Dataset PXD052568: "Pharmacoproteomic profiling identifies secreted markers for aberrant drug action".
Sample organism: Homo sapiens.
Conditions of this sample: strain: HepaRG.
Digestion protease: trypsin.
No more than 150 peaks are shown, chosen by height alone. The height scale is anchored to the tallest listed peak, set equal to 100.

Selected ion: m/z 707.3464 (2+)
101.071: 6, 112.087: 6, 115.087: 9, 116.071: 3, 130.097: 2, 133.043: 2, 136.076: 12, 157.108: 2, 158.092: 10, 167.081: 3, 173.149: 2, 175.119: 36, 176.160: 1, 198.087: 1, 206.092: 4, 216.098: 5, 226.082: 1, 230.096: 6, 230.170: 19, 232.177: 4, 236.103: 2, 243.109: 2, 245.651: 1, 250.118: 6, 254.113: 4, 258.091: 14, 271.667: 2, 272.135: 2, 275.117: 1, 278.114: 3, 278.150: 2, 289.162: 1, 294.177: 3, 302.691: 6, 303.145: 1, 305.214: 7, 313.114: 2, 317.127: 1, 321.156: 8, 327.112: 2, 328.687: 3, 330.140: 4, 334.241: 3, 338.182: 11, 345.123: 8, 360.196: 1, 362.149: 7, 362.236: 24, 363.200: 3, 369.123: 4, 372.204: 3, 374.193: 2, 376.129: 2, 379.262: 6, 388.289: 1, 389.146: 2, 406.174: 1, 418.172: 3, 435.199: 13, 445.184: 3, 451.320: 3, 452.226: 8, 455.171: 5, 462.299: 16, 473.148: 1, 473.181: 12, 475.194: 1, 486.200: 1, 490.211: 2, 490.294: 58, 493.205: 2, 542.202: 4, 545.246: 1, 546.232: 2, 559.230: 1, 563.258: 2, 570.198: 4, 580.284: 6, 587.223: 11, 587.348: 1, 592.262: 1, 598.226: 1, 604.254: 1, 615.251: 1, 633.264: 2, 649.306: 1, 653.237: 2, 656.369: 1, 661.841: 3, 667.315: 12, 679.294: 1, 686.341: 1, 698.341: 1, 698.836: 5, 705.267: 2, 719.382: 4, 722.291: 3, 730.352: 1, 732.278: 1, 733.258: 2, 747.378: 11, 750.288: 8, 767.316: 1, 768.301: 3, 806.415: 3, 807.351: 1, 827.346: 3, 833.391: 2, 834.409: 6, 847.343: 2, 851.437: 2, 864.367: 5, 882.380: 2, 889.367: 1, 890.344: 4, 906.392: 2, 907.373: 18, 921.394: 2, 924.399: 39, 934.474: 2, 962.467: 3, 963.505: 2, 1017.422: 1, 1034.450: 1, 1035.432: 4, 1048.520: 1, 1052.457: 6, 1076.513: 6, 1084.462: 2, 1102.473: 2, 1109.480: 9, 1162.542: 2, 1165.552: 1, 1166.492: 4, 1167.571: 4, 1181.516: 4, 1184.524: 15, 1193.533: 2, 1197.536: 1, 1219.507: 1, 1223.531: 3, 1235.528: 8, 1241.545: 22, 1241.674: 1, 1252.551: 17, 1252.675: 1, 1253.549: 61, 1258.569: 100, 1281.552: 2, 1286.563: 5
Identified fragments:
490.294	b2
924.399	y7
175.119	y1
362.236	b1
907.373	y7-17
462.299	a2
435.199	y3-17
136.076	Imm-Y
667.315	y5
473.181	internal QPC(+57.02)S
747.378	b4
587.223	internal PC(+57.02)SQN
338.182	y2
158.092	y1-17
321.156	y2-17
750.288	internal PC(+57.02)SQNY
452.226	y3
345.123	internal PC(+57.02)S
305.214	tag ion
580.284	y4
112.087	Imm-R-17
1052.457	y8
834.409	b5
101.071	Imm-Q
1076.513	b7
698.836	precursor-17^2
330.140	internal SQN
1035.432	y8-17
719.382	a4
827.346	y6
962.467	b6
334.241	a1
806.415	a5
327.112	internal PC(+57.02)S-18
133.043	Imm-C(cam)
934.474	a6
563.258	y4-17
157.108	y1-18
493.205	internal SQNY
376.129	internal C(+57.02)SQ
906.392	y7-18
649.306	y5-18
698.341	precursor-18^2
587.348	b3
406.174	internal QNY
1048.520	a7
1034.450	y8-18
730.352	b4-17
Possible identities: {"(+304.21)-GQPC(+57.02)SQNYR": 0.99}
Source protein: Inorganic pyrophosphatase 2, mitochondrial (PPA2, Q9H2U2); Species: Homo sapiens; Stretches of unproven order: none